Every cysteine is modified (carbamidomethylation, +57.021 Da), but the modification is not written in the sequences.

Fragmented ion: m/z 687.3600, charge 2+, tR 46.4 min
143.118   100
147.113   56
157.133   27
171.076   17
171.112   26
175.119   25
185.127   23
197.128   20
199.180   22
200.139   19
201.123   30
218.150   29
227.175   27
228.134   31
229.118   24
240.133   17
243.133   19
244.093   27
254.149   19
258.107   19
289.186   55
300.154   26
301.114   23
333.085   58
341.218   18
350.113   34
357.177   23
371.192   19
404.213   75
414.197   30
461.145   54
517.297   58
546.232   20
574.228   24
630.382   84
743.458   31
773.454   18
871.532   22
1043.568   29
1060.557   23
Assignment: GICGDQIIIDAAK (almost certain, 99%)
Formula: C58H100N16O20S
Monoisotopic mass: 1372.7021 Da
Bond coverage: 10 of 12
Protein match: Aminopeptidase (MMYC01_204192, A0A175W353)
Location: 680-692
Species: Madurella mycetomatis
Residues whose order the peaks leave open: G1-I2, G4-D5
What each peak is: 147.113 -> y1; 218.150 -> y2; 289.186 -> y3; 404.213 -> y4; 517.297 -> y5; 630.382 -> y6; 743.458 -> y7; 871.532 -> y8; 1043.568 -> y10; 171.112 -> b2; 200.139 -> y2-H2O; 201.123 -> y2-NH3; 143.118 -> a2; 199.180 -> int. II-CO; 227.175 -> int. II; 229.118 -> int. ID; 244.093 -> int. DQ; 258.107 -> int. DAA; 300.154 -> int. IDA; 301.114 -> int. GDQ; 333.085 -> int. CGD; 357.177 -> int. DQI; 371.192 -> int. IDAA; 414.197 -> int. GDQI; 461.145 -> int. CGDQ

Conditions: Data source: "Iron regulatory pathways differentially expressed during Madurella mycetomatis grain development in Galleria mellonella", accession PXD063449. Organism(s): Madurella mycetomatis. Sample details: strain: MM55; material: mycelia; treatment: iron limitation; time: 7 days; medium: iron-deplete yeast nitrogen base with glucose and glutamine, pH 6.5; extract: SDS lysate, FASP tryptic digest. Proteins were digested with trypsin. The fragmentation method was HCD, and the measurements were made on Q Exactive.